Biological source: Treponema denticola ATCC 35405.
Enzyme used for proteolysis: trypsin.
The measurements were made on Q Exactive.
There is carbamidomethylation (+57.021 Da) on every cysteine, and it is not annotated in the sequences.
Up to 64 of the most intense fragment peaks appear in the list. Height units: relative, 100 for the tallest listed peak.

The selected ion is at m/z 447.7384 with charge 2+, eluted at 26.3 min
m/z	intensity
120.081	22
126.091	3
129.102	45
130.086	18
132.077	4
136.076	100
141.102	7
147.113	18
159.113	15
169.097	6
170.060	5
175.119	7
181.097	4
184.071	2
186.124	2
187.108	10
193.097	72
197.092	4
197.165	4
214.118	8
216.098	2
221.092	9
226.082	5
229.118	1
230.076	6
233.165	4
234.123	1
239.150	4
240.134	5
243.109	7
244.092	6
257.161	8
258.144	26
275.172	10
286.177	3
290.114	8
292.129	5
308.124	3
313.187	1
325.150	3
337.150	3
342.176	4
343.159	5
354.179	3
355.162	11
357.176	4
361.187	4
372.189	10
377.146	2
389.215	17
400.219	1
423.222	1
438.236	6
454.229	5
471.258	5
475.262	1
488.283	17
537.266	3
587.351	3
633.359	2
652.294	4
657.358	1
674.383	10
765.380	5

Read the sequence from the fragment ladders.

In neutral form, the 2+ precursor at m/z 447.7384 has a mass of 893.462 Da.

y ladder, read from the C-terminal end, beginning with water plus a proton (19.018):
y1 147.113: +128.095 = K
y2 275.172: +128.059 = Q
y3 389.215: +114.043 = N
y4 488.283: +99.068 = V
y5 587.351: +99.068 = V
y6 674.383: +87.032 = S
The last y ion falls 220.09 short of MH+, which corresponds to a gap (could be G + Y, in either order)

Series: b; read from: N-terminus; start: a proton (1.007):
b2 221.092: +220.085 = a gap (could be G + Y, in either order)
b3 308.124: +87.032 = S

The steps fix (220.085 Da)SVVNQK, where a mass stands for residues that they leave open.

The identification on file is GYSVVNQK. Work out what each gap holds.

220.085 = GY (calculated 220.085)
Whole peptide: calculated 893.461 Da, measured 893.462.

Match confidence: 99%
Assigned peaks: 147.113 (y1), 275.172 (y2), 389.215 (y3), 488.283 (y4), 587.351 (y5), 674.383 (y6), 221.092 (b2), 308.124 (b3), 129.102 (y1-H2O), 130.086 (y1-NH3), 257.161 (y2-H2O), 258.144 (y2-NH3), 372.189 (y3-NH3), 471.258 (y4-NH3), 657.358 (y6-NH3), 290.114 (b3-H2O), 193.097 (a2), 159.113 (int(SV-CO)), 169.097 (int(SV-H2O)), 186.124 (int(VN-CO)), 187.108 (int(SV)), 214.118 (int(VN)), 243.109 (int(NQ)), 286.177 (int(SVV)), 313.187 (int(VVN)), 342.176 (int(VNQ)), 400.219 (int(SVVN)), 136.076 (Y immonium)